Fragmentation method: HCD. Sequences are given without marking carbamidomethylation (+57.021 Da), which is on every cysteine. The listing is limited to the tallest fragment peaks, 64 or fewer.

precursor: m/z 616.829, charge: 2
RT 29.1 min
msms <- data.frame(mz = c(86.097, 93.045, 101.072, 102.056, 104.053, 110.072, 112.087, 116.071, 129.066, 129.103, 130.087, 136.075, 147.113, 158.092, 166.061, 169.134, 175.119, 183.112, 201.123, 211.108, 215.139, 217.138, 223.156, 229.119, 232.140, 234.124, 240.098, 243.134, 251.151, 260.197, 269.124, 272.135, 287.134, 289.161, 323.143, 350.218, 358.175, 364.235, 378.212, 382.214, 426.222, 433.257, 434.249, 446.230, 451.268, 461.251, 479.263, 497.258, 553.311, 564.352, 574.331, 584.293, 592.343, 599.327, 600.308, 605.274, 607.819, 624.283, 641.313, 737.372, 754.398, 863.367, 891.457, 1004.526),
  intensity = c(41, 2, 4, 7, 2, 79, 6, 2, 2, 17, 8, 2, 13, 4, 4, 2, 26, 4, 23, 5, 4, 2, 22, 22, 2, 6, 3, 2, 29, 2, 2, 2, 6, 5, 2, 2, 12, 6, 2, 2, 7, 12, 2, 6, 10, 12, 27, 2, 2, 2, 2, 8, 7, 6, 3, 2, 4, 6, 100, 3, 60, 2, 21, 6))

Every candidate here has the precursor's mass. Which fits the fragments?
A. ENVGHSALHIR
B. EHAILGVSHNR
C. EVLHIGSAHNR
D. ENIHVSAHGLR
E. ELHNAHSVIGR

EVLHIGSAHNR, option C.

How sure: 0.99
Fragment annotation: 86.10 = immonium L/I, 102.06 = a1, 110.07 = immonium H, 112.09 = immonium R-NH3, 158.09 = y1-NH3, 175.12 = y1, 201.12 = a2, 211.11 = b2-H2O, 223.16 = internal LH-CO, 229.12 = b2, 251.15 = internal LH, 272.14 = y2-NH3, 289.16 = y2, 350.22 = internal VLH, 364.24 = internal LHI, 426.22 = y3, 446.23 = y8^2+, 451.27 = a4, 461.25 = b4-H2O, 479.26 = b4, 497.26 = y4, 564.35 = a5, 574.33 = b5-H2O, 584.29 = y5, 592.34 = b5, 607.82 = prec-H2O^2+, 624.28 = y6-NH3, 641.31 = y6, 737.37 = y7-NH3, 754.40 = y7, 891.46 = y8